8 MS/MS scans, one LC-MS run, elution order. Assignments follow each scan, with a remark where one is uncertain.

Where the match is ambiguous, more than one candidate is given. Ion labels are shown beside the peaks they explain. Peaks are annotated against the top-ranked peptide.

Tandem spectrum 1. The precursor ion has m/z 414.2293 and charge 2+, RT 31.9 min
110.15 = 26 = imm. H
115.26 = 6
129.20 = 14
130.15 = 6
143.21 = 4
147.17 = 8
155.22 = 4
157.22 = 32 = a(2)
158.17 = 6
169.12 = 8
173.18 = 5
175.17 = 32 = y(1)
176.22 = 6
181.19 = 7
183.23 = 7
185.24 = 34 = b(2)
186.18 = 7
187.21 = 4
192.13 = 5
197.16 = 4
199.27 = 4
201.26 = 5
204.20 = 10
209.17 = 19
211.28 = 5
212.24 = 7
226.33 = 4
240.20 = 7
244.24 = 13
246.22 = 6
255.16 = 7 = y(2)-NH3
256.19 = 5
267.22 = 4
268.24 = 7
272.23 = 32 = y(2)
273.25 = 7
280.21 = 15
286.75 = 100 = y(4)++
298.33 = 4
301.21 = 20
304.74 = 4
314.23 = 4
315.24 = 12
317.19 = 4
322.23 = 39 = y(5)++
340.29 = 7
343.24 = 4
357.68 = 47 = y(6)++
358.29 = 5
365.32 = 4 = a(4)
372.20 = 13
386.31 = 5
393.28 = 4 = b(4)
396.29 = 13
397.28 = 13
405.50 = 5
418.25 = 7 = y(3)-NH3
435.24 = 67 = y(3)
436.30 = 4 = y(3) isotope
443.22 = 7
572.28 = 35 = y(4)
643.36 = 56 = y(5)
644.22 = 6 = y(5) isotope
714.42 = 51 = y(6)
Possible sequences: {"IAAHYPR": "confident, 99%"}
PTMs: none
Bond coverage: 6 of 6
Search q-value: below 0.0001
Residues whose order the peaks leave open: none

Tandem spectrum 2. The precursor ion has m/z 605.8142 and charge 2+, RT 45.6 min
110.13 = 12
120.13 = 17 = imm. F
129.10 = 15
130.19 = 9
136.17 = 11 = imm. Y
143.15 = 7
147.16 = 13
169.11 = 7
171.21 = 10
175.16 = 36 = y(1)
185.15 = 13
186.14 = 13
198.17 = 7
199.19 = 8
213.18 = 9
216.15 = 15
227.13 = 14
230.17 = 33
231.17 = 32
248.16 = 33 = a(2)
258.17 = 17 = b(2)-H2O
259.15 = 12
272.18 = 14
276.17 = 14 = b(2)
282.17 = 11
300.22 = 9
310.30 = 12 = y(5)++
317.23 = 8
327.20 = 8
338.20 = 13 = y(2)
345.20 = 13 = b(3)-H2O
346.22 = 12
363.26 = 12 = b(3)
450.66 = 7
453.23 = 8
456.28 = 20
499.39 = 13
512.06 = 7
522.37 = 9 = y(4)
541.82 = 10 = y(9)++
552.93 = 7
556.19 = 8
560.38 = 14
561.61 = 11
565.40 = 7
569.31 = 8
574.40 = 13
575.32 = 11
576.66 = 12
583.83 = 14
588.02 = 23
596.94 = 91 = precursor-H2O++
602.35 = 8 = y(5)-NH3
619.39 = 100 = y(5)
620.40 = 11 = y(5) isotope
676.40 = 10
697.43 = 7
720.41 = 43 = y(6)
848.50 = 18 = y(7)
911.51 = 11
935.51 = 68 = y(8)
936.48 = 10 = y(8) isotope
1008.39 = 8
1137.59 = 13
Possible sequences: {"QFSQTPALYR": "confident, 99%"}
PTMs: none
Bond coverage: 8 of 9
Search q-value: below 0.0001
Residues whose order the peaks leave open: A7-L8

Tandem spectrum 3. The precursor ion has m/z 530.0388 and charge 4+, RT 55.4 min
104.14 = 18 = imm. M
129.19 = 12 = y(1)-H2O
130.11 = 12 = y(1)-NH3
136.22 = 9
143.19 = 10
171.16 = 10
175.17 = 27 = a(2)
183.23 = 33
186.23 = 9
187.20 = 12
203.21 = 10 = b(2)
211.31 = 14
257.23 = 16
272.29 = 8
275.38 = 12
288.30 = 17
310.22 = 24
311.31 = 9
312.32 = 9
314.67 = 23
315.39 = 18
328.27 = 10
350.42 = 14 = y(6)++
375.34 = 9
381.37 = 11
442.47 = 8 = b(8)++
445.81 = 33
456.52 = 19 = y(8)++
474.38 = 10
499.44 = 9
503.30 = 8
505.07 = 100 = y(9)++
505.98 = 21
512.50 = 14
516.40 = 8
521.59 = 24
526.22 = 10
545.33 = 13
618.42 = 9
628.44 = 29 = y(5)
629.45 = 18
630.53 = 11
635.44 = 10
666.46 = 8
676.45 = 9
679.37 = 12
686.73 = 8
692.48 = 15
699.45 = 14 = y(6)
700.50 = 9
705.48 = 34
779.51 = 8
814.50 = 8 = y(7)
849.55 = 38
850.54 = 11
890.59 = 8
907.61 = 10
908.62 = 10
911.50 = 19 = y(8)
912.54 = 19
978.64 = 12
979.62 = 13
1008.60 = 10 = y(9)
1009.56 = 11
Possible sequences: {"MAQGERPLILPPDAPMRPK": "probable, 90%"}
PTMs: none
Bond coverage: 7 of 18
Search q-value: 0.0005
Residues whose order the peaks leave open: M1-A2, Q3-L8, P15-K19

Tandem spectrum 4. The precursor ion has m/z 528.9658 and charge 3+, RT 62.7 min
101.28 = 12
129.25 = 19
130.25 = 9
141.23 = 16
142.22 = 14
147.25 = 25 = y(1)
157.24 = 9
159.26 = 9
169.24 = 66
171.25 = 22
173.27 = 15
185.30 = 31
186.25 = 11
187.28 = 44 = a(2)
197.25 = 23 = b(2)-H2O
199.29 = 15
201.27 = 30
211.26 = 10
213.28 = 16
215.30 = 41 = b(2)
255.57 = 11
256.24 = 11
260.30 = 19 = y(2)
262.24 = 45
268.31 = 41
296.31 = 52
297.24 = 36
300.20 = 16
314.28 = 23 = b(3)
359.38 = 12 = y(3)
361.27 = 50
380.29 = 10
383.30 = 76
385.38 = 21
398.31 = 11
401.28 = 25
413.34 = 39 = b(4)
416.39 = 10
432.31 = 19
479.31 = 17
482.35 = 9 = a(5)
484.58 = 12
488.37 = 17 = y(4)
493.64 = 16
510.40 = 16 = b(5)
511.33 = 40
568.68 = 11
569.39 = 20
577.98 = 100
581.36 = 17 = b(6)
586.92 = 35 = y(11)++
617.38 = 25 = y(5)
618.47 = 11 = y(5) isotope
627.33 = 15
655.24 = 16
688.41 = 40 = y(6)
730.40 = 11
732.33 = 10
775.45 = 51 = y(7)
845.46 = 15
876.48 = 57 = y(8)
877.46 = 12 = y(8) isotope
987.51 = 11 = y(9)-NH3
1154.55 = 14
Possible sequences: {"LTVVPAQTSAEEVLK": "confident, 99%"}
PTMs: none
Bond coverage: 13 of 14
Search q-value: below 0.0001
Residues whose order the peaks leave open: L1-T2

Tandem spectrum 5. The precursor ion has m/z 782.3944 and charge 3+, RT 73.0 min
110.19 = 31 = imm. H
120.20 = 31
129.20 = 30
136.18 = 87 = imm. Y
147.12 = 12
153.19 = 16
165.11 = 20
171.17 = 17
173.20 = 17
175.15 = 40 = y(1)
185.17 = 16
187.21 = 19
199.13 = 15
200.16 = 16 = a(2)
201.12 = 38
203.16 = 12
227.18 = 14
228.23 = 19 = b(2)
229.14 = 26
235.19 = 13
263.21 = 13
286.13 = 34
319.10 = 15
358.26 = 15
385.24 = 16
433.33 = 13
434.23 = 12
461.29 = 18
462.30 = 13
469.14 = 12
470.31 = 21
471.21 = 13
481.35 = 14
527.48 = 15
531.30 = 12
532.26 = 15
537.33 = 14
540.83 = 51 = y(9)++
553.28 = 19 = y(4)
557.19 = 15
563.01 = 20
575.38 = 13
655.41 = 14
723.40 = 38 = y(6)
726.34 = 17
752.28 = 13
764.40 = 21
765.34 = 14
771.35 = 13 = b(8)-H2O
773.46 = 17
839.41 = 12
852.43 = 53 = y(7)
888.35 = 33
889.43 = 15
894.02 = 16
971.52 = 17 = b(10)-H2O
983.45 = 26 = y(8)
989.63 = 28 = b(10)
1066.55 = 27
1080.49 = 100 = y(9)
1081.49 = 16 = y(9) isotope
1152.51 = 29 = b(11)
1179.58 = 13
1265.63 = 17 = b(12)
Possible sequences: {"LNAQPHGASLYLPMEGLNTYR": "possible, 60%", "INAQPHGASLYLPMEGLNTYR": "unlikely, 30%"}

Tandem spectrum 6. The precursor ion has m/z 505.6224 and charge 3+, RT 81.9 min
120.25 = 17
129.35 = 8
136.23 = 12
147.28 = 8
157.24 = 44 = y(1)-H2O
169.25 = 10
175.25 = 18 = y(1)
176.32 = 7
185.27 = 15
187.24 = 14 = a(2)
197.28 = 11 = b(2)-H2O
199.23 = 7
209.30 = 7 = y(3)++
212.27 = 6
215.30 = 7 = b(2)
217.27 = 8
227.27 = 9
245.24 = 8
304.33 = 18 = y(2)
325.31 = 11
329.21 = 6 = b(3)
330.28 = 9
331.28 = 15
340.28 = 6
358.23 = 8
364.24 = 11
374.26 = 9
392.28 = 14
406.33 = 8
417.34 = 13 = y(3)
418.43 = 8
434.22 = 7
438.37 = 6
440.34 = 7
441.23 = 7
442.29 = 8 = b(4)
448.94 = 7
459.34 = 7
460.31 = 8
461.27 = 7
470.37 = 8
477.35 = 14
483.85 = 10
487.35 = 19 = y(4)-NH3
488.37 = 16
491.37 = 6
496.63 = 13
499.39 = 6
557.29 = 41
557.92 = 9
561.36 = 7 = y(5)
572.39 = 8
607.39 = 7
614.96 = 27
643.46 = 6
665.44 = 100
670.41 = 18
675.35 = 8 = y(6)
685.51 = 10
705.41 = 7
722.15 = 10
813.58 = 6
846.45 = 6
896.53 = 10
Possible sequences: {"TINLLTLANGSIER": "probable, 90%"}
PTMs: none
Bond coverage: 8 of 13
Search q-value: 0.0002
Residues whose order the peaks leave open: T1-I2, L5-A8, G10-S11

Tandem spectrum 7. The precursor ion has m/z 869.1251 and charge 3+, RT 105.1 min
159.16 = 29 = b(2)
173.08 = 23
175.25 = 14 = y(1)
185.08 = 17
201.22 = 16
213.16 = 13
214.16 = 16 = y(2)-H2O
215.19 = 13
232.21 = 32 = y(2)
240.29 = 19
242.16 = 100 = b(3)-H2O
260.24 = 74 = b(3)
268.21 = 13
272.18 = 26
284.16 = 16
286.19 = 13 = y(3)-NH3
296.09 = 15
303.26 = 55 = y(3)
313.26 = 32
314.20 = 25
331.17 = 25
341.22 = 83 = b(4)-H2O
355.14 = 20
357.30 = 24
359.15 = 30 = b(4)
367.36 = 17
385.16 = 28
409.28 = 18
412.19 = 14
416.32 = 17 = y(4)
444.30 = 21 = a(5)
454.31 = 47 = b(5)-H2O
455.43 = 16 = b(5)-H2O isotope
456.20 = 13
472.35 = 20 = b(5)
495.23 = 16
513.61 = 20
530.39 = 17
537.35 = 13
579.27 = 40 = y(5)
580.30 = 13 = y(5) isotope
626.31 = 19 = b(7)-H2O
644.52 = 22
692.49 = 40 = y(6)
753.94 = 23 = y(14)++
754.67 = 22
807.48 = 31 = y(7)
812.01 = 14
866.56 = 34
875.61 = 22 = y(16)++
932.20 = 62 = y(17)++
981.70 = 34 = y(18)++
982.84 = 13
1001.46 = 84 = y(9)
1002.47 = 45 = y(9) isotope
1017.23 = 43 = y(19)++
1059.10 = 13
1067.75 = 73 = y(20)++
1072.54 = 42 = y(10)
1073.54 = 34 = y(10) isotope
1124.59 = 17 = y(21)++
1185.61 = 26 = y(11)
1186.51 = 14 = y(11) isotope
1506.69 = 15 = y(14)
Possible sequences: {"TGTVLTAVLQDYGTLAGHDIYIAGR": "confident, 99%"}
PTMs: none
Bond coverage: 19 of 24
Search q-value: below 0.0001
Residues whose order the peaks leave open: T1-G2, Q10-D11, Y12-T14, G17-H18

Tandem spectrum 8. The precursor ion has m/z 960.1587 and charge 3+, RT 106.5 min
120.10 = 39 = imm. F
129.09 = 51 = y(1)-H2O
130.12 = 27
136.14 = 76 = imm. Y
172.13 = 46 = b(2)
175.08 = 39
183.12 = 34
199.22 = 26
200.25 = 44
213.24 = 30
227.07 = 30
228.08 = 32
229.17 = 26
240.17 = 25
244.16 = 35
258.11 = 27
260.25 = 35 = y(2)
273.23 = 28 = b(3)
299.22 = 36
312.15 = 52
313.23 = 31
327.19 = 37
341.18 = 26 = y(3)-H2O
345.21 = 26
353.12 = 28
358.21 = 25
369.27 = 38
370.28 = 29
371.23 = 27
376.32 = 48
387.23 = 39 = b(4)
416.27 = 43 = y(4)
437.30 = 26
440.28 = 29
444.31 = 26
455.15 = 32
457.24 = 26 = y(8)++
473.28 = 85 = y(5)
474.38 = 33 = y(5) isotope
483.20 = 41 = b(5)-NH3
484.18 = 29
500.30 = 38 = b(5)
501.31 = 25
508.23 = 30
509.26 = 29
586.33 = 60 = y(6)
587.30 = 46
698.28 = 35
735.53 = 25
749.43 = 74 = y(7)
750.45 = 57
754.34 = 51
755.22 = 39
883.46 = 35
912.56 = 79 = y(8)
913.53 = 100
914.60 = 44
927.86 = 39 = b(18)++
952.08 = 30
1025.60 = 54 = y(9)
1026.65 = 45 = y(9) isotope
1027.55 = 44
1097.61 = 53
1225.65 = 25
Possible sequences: {"NGTNLFSGDKYAGLSEQALYYIGGVIK": "probable, 90%"}
PTMs: none
Bond coverage: 11 of 26
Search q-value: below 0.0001
Residues whose order the peaks leave open: N1-G2, F6-A18, G24-V25, I26-K27

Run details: Organism: Salmonella phage SPN3US. Recorded for this sample: material: cells; medium: M9CA medium with glucose. Protease: trypsin. The mass spectrometer was Orbitrap Fusion Lumos. Fragments were measured at unit resolution, so match them within 0.5 m/z.